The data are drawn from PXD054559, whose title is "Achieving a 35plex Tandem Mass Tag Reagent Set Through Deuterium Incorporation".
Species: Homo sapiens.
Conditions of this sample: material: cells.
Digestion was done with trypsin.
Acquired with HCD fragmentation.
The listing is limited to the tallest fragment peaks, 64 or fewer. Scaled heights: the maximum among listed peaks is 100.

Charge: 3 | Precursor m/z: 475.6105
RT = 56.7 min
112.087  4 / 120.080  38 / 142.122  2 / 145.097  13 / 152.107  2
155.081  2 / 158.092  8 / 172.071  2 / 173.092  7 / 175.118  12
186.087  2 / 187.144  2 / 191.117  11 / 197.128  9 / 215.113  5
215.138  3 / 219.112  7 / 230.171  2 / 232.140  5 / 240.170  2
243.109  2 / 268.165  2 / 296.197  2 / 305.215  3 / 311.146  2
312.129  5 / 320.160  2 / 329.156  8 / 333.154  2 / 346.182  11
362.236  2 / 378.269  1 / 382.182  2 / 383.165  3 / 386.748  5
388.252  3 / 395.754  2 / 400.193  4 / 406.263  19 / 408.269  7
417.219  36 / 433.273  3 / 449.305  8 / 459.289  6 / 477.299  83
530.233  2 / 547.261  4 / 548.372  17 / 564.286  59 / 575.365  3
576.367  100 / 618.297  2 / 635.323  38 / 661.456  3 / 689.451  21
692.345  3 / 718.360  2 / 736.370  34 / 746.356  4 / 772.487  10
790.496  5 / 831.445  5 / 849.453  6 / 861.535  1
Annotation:
| m/z | ion |
|---|---|
| 576.37 | b3 |
| 477.30 | b2 |
| 564.29 | y5 |
| 120.08 | immonium F |
| 635.32 | y6 |
| 417.22 | y4 |
| 736.37 | y7 |
| 689.45 | b4 |
| 406.26 | b1 |
| 548.37 | a3 |
| 145.10 | internal-TA-CO |
| 175.12 | y1 |
| 346.18 | y3 |
| 191.12 | internal-AF-CO |
| 772.49 | b5-H2O |
| 197.13 | internal-LT-H2O |
| 158.09 | y1-NH3 |
| 329.16 | y3-NH3 |
| 449.31 | a2 |
| 219.11 | internal-AF |
| 173.09 | internal-TA |
| 459.29 | b2-H2O |
| 849.45 | y8 |
| 215.11 | y2-NH3 |
| 790.50 | b5 |
| 831.45 | y8-H2O |
| 232.14 | y2 |
| 547.26 | y5-NH3 |
| 400.19 | y4-NH3 |
| 112.09 | immonium R-NH3 |
| 215.14 | internal-LT |
| 661.46 | a4 |
| 305.22 | cleaved tag |
| 186.09 | internal-AN |
| 155.08 | internal-TA-H2O |
| 187.14 | internal-LT-CO |
| 718.36 | y7-H2O |
| 320.16 | internal-TAF |
| 243.11 | internal-ANG |
| 618.30 | y6-NH3 |
| 172.07 | internal-NG |
| 333.15 | internal-FAN |
| 378.27 | a1 |
| 861.54 | b6 |
Interpretation: [TMTpro]-TAVLTAFANGR
Est. probability: 0.99
Calculated monoisotopic mass: 1423.8108 Da | Error: -0.8 ppm | Intensity explained: 92% | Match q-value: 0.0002 | Neutral mass: 1423.810 Da